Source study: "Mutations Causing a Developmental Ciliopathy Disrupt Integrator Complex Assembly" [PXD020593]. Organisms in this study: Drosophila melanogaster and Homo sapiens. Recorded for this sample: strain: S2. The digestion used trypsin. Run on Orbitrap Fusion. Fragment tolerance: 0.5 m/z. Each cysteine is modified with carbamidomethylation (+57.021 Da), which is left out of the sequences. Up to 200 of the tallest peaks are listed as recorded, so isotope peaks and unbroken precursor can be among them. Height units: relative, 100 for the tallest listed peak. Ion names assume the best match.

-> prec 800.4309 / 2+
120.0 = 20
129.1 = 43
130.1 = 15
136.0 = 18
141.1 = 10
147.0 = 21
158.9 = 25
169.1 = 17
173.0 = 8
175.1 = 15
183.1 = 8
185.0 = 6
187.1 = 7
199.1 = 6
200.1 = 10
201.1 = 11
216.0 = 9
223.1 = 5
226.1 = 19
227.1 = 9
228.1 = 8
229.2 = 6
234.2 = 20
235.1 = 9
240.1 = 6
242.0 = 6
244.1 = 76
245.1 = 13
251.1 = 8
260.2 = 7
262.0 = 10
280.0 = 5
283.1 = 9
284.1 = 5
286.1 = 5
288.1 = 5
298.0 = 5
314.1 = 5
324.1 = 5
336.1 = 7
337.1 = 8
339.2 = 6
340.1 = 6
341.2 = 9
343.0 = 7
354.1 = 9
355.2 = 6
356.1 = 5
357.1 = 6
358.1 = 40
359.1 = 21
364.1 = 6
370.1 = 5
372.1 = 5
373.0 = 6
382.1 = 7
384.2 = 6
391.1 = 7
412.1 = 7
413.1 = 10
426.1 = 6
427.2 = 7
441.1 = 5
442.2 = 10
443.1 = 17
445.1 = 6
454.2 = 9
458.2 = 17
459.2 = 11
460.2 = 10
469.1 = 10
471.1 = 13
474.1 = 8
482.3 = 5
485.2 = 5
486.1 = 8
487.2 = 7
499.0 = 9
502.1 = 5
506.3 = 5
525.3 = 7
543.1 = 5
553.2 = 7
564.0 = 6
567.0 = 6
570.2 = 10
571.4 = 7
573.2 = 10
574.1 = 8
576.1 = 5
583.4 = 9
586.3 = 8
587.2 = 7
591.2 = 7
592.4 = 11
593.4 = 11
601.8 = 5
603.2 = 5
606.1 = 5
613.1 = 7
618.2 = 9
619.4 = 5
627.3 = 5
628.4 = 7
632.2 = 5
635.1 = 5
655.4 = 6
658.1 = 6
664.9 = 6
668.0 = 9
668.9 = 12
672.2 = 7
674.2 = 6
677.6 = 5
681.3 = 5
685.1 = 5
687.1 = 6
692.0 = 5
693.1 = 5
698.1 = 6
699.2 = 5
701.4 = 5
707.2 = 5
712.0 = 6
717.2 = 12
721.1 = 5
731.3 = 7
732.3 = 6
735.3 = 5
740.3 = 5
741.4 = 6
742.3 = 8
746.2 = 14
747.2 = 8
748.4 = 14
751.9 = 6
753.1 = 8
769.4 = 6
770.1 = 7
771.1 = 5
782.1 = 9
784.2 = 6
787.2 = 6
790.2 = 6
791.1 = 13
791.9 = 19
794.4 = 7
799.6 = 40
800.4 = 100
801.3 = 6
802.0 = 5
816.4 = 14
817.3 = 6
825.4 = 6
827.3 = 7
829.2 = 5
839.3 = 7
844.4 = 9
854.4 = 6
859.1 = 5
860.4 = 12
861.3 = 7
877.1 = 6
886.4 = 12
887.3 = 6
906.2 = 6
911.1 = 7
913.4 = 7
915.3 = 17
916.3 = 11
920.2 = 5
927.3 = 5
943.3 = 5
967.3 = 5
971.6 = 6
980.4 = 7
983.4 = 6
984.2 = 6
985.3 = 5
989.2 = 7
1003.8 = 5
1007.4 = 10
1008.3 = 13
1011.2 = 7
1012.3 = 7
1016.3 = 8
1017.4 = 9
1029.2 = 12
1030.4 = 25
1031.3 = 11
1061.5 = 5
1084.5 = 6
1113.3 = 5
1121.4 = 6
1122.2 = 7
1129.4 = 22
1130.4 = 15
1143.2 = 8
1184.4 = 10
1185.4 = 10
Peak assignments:
mz,ion
244.1,y2+
129.1,y1-H2O+
358.1,b3+
1030.4,y9+
147.0,y1+
359.1,y3+
226.1,y2-H2O+ or b2-H2O+
443.1,a4+
816.4,y7+
471.1,b4+
1031.3,y9+ isotope
570.2,b5+
618.2,y5+
454.2,b4-NH3+
216.0,a2+
553.2,b5-NH3+
340.1,b3-H2O+
817.3,y7+ isotope
Peptide candidates:
1. WGNIVDVVVMKDPK | 0.99
Chemical formula: C73H118N18O20S; Calculated mass: 1598.8490 Da; Precursor mass error: -1.1 ppm; Intensity explained: 19%; Species: Drosophila melanogaster